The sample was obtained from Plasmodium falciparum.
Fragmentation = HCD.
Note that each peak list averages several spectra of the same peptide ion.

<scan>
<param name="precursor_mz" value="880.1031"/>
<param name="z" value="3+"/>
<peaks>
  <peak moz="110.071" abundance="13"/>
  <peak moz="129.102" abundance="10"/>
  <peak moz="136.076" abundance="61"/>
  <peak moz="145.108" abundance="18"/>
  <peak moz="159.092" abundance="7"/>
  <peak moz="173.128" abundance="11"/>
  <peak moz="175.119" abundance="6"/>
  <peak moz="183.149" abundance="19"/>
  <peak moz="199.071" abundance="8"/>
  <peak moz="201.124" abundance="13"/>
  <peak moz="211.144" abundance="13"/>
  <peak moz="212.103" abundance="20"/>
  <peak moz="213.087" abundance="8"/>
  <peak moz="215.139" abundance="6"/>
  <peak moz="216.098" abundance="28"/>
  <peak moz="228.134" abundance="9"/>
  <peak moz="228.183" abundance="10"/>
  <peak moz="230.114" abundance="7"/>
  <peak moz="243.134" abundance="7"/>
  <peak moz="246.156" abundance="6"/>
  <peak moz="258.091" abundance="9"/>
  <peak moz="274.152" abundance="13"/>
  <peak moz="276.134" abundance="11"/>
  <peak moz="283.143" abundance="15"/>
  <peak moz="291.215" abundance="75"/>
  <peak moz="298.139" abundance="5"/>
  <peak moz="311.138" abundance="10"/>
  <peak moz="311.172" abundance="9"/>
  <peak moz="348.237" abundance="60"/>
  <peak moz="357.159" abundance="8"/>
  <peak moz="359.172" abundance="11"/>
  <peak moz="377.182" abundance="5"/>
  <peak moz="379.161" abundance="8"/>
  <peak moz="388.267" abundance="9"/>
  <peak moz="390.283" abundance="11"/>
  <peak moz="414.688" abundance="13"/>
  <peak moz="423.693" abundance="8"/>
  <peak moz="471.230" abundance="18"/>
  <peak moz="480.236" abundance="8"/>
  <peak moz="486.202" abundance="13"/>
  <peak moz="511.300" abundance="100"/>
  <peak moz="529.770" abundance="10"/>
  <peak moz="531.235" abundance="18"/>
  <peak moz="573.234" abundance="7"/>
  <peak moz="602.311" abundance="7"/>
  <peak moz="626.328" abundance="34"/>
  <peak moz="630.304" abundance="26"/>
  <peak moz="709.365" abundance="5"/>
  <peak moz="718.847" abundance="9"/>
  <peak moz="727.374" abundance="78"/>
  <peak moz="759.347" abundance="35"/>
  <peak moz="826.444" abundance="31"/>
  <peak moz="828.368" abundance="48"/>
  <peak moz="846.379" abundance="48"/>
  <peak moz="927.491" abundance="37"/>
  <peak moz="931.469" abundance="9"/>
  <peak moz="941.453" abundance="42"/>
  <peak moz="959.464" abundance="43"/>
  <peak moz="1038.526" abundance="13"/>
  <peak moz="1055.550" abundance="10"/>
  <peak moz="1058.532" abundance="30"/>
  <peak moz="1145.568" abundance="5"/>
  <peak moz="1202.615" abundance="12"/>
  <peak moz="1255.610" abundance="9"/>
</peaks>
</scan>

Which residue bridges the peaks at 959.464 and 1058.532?
Taking the difference yields 99.068, in agreement with valine (V), residue mass 99.068.

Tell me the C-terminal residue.
The residue is lysine (K).

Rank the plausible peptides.
1) (itraq4)-EPC(cam)VESLVSQYFQTVTDYGK(itraq4) [0.99]

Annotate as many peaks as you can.
immonium Y: 136.076
intact tag: 145.108
internal SL-CO: 173.128
internal SL: 201.124
internal QT-H2O: 212.103
internal SQ: 216.098
internal QT: 230.114
a1: 246.156
internal PC(cam): 258.091
b1: 274.152
internal FQ: 276.134
internal YF-CO: 283.143
y1: 291.215
internal YF: 311.138
y2: 348.237
internal PC(cam)V: 357.159
internal FQT-H2O: 359.172
internal FQT: 377.182
internal SQY: 379.161
internal PC(cam)VE: 486.202
y3: 511.300
b3: 531.235
internal PC(cam)VES: 573.234
a4: 602.311
y4: 626.328
b4: 630.304
y5-H2O: 709.365
y5: 727.374
b5: 759.347
y6: 826.444
b6-H2O: 828.368
b6: 846.379
y7: 927.491
y15-H2O(2+): 931.469
b7-H2O: 941.453
b7: 959.464
y8-NH3: 1038.526
y8: 1055.550
b8: 1058.532
b9: 1145.568
y9: 1202.615
b10-H2O: 1255.610

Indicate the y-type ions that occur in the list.
y1, y2, y3, y4, y5, y6, y7, y8 and y9.

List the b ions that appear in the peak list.
b1, b3, b4, b5, b6, b7, b8 and b9.